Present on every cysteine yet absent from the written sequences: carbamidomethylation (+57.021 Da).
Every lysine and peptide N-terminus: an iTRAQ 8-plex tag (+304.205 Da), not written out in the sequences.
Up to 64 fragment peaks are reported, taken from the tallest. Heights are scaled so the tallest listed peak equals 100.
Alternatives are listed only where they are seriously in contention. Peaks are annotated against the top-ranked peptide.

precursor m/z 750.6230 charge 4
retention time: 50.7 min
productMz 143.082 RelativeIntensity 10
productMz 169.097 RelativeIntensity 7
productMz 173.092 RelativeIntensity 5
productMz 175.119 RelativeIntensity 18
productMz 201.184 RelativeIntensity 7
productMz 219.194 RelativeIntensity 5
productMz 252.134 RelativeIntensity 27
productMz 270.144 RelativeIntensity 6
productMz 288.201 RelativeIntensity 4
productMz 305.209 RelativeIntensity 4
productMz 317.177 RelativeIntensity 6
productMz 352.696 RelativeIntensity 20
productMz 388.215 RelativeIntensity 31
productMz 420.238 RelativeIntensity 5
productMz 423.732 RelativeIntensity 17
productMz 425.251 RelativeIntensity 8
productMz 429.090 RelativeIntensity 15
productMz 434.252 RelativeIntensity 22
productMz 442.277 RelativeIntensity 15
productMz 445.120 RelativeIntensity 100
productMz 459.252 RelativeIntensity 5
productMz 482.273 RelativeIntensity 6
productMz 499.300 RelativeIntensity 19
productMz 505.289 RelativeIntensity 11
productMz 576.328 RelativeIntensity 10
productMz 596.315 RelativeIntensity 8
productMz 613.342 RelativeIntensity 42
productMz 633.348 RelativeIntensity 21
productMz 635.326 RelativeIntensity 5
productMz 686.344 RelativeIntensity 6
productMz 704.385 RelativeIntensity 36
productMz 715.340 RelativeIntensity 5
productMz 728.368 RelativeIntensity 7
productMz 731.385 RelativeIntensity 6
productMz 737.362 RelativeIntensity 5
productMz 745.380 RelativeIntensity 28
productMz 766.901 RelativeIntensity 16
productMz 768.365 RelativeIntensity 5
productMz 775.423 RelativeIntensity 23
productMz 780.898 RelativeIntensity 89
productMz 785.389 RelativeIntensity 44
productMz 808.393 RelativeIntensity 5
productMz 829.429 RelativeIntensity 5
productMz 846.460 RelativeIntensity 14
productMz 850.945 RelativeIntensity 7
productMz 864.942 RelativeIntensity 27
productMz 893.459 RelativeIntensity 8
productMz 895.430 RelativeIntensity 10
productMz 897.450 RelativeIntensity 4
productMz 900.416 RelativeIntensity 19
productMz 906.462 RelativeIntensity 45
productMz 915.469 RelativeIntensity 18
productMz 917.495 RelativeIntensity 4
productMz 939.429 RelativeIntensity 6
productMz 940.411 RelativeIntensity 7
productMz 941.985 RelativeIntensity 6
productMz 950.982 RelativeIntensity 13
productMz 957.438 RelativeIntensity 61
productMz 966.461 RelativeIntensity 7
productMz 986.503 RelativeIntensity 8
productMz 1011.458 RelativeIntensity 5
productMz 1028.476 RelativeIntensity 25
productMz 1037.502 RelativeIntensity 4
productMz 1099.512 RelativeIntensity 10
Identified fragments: 175.119 y1, 288.201 y2, 442.277 y4, 499.300 y5, 613.342 y6, 728.368 y7, 785.389 y8, 900.416 y9, 957.438 y10, 1028.476 y11, 1099.512 y12, 434.252 b1, 505.289 b2, 576.328 b3, 633.348 b4, 704.385 b5, 775.423 b6, 846.460 b7, 917.495 b8, 745.380 b13 2+, 780.898 b14 2+, 829.429 b15 2+, 864.942 b16 2+, 915.469 b17 2+, 950.982 b18 2+, 986.503 b19 2+, 425.251 y4-NH3, 482.273 y5-NH3, 596.315 y6-NH3, 768.365 y8-NH3, 939.429 y10-H2O, 940.411 y10-NH3, 1011.458 y11-NH3, 906.462 b17-H2O 2+, 941.985 b18-H2O 2+, 143.082 internal AA, 169.097 internal AP, 173.092 internal AT, 252.134 internal PAT-H2O, 270.144 internal PAT, 305.209 intact tag
Leading candidate: EAAGAAAASAEREAPATAAAGDGDNGPGLR
Match probability: 99%
Modifications: only the fixed ones | Chemical formula: C115[13C]7H199N40[15N]O47 | Theoretical neutral mass: 2998.4647 Da | Precursor error: -0.6 ppm | Matched intensity: 71% | Cleavages seen: 24 of 29 | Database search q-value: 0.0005 | Order taken from the database: S9-E13, P27-G28

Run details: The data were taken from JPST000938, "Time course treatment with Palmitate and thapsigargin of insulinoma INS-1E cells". Sample organism: Rattus rattus. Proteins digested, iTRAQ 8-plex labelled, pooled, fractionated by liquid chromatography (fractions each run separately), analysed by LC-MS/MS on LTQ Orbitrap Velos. Experimental condition: material: INS-1E insulinoma cells; strain: INS-1E. The proteins underwent trypsin digestion. Instrument and fragmentation method: LTQ Orbitrap Velos, HCD.